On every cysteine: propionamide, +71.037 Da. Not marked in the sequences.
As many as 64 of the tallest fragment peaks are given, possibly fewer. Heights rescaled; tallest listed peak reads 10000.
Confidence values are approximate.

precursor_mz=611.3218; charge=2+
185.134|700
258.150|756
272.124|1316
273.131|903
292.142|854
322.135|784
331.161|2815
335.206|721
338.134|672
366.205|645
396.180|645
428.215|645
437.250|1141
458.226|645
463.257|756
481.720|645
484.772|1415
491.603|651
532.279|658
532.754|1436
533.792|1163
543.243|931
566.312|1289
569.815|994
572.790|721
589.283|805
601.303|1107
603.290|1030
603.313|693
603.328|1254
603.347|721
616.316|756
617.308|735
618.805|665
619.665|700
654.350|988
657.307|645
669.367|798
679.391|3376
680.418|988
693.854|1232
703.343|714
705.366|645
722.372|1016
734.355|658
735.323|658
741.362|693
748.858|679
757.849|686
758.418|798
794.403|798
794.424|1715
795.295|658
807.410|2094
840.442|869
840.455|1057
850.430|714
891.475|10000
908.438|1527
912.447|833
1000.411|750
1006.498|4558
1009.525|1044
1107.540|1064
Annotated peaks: 566.31 [y4] | 679.39 [y5 +I] | 794.42 [y6 +D] | 891.48 [y7 +P] | 1006.50 [y8 +D] | 331.16 [b3 +SKD] | 428.22 [b4 +P] | 543.24 [b5 +D] | 272.12 [b5++]
Top hit: SKDPDILFMR
Confidence in the match: confident, 99%
Molecular formula: C54H88N14O16S | Calculated mass: 1220.6223 Da | Mass error: +5.5 ppm | Matched intensity: 36% | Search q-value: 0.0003 | From protein: Ras GTPase-activating protein 1 (RASA1, P20936)

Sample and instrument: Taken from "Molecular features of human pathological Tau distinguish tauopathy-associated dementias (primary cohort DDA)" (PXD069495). Sample organism: Homo sapiens. Experimental condition: material: cerebral cortex; clinical group: Alzheimer disease; extract: sarkosyl-insoluble fraction. The digest was prepared with trypsin. Spectrometer: timsTOF Pro.